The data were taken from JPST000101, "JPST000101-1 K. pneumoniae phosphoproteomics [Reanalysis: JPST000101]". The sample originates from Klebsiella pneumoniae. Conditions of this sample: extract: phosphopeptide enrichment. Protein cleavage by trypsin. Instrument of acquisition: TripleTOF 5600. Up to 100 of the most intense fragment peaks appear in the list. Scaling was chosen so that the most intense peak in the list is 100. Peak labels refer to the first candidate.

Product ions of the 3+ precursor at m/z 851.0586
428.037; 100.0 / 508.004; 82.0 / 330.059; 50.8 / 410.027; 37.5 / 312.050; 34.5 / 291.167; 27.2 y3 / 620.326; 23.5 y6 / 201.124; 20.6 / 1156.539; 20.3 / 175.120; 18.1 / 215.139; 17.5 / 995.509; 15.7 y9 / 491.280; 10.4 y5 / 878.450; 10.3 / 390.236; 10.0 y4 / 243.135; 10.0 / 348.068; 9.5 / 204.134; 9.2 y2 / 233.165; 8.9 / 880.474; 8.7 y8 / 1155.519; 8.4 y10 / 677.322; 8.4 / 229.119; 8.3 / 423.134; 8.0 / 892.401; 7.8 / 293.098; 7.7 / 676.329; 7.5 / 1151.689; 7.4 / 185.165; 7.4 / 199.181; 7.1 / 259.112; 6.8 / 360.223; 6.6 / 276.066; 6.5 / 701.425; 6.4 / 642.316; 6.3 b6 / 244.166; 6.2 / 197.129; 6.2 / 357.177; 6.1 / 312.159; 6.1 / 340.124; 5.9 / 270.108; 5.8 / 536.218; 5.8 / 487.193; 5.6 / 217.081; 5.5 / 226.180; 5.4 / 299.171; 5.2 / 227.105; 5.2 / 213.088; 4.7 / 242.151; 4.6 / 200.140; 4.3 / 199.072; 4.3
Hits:
1) IGIDDQDSYEFLC(+57.02)DFIETVSGK (confidence 0.90)
Mods: carbamidomethylation on C13 | Formula: C112H167N25O41S | Share of listed intensity explained: 17% | Bonds covered: 9 of 21 | Observed mass: 2550.154 Da | Residues whose order the peaks leave open: I1-Q6, D7-L12, F15-I16, G21-K22